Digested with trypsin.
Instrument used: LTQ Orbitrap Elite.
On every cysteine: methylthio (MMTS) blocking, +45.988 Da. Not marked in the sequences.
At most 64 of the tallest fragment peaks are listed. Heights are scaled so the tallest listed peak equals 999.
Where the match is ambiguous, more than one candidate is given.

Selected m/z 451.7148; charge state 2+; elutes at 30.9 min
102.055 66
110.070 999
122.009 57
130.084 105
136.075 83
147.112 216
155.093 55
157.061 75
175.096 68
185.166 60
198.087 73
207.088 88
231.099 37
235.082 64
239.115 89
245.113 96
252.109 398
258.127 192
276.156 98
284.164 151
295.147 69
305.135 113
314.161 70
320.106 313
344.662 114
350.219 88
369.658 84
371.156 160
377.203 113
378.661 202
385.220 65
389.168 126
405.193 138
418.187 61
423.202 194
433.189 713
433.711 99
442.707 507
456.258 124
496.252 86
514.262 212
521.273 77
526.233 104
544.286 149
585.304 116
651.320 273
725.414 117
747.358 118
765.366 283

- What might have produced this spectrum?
  HNHHTEK
Match confidence: secure, 99%
Could also be: nothing close

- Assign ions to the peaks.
  147.11 (y1) | 276.16 (y2) | 377.20 (y3) | 514.26 (y4) | 651.32 (y5) | 765.37 (y6) | 252.11 (b2) | 389.17 (b3) | 526.23 (b4) | 378.66 (b6²⁺) | 496.25 (y4-H2O) | 747.36 (y6-H2O) | 235.08 (b2-NH3) | 371.16 (b3-H2O) | 305.14 (b5-H2O²⁺) | 369.66 (b6-H2O²⁺) | 442.71 (precursor-H2O²⁺) | 231.10 (int(TE)) | 239.12 (int(HT)) | 102.06 (E immonium) | 110.07 (H immonium)